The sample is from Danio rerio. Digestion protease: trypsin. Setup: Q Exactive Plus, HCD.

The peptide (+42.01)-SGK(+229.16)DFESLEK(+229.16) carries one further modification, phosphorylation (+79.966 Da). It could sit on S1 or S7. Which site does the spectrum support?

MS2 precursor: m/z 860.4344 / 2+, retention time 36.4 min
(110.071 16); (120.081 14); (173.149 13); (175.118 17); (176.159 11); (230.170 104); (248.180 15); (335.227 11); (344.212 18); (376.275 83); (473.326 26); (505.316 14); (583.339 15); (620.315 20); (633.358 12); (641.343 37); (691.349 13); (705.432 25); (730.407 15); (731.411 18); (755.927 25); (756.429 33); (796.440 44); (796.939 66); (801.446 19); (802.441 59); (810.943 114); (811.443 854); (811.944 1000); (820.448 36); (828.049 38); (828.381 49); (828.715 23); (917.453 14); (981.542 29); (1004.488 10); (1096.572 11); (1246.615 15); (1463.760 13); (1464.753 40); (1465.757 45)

The assignment to S1 agrees with y4 at 705.432, y9^2 at 755.927 and y6 at 981.542, while the assignment to S7 does not. S1 is the modified position, so the peptide reads (+42.01)-S(+79.97)GK(+229.16)DFESLEK(+229.16).

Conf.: 0.99
Assigned peaks:
811.944  prec-98^2 13C
811.443  prec-98^2
230.170  tag ion
376.275  y1
641.343  b4-98
756.429  y9^2 13C
981.542  y6
705.432  y4
755.927  y9^2
1246.615  b9-98
917.453  b6-98
120.081  immonium F
505.316  y2
1096.572  y7
1004.488  b7-98